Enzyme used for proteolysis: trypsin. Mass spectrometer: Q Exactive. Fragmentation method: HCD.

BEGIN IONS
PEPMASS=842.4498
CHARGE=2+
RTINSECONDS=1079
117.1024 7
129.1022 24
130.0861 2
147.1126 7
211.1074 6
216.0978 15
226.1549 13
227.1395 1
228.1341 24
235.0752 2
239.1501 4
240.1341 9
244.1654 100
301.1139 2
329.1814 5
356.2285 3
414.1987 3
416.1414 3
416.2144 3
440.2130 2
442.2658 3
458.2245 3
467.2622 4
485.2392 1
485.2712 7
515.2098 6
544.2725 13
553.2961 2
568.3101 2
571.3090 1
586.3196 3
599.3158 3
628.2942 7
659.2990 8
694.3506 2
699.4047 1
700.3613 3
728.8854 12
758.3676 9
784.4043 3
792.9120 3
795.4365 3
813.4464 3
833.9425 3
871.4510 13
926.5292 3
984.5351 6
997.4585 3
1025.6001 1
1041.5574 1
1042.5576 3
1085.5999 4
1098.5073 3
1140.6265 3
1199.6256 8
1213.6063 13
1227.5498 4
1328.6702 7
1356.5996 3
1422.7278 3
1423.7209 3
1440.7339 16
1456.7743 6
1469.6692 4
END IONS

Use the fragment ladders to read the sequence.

Since the precursor at m/z 842.4498 has charge 2+, its neutral mass is 1682.885 Da.

y-ion series, C-terminus onward, starting at 19.018 (water plus a proton):
y1 147.1126: +128.0948 = K
y2 244.1654: +97.0528 = P
y4 416.2144: +172.0490 = a gap that may be D + G (this step gives no order)
y? 544.2725: +128.0581 = a gap that may be Q, or A + G (this step gives no order)
y? 659.2990: +115.0265 = D
y? 758.3676: +99.0686 = V
y? 871.4510: +113.0834 = L/I
y? 984.5351: +113.0841 = L/I
y? 1199.6256: +215.0905 = a gap that may be N + T, or Q + S (this step gives no order)
y? 1328.6702: +129.0446 = E
y? 1456.7743: +128.1041 = K
From the final y ion to the full peptide (MH+): 227.12 = a gap that may be L/I + N, or Q + V (this step gives no order)

b ladder, starting at 1.007 for a proton, read from the N-terminus:
b2 228.1341: +227.1268 = a gap that may be A + R, or L/I + N, or Q + V (this step gives no order)
b3 356.2285: +128.0944 = K
b4 485.2712: +129.0427 = E
b5 599.3158: +114.0446 = N
b6 700.3613: +101.0455 = T
b7 813.4464: +113.0851 = L/I
b8 926.5292: +113.0828 = L/I
b9 1025.6001: +99.0709 = V
b10 1140.6265: +115.0264 = D
b? 1440.7339: +300.1074 = a gap that may be H + Y, or N + W (this step gives no order)
Remainder from the last b ion to MH+ minus water: 225.15 = a gap that may be K + P (this step gives no order)

Putting the steps together: {227.1268}KENTLLVD{128.0581}{172.0490}PK. This is not a full sequence. Each L may be isoleucine.

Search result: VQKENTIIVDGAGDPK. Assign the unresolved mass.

VQ weighs 227.127, for the gap of 227.1268.
GA weighs 128.059, for the gap of 128.0581.
GD weighs 172.048, for the gap of 172.0490.
Its calculated mass is 1682.884 Da, and the precursor gives 1682.885.

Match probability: 99%
Fragment annotation:
147.1126  y1
244.1654  y2
416.2144  y4
544.2725  y6
659.2990  y7
758.3676  y8
871.4510  y9
984.5351  y10
1199.6256  y12
1328.6702  y13
1456.7743  y14
728.8854  y14 2+
792.9120  y15 2+
228.1341  b2
356.2285  b3
485.2712  b4
599.3158  b5
700.3613  b6
813.4464  b7
926.5292  b8
1025.6001  b9
1140.6265  b10
1440.7339  b14
129.1022  y1-H2O
130.0861  y1-NH3
226.1549  y2-H2O
227.1395  y2-NH3
784.4043  y15-NH3 2+
211.1074  b2-NH3
467.2622  b4-H2O
795.4365  b7-H2O
1422.7278  b14-H2O
833.9425  p-NH3 2+
301.1139  internal DGAG
442.2658  internal NTII
1423.7209  b14-H2O M+1
Another precursor seems to contribute: SQIEETTSDFDREK/2 at m/z 842.89, with b2 216.0978, b3 329.1814, b4 458.2245, y5 694.3506, y8 997.4585, y9 1098.5073, y10 1227.5498, y11 1356.5996, y12 1469.6692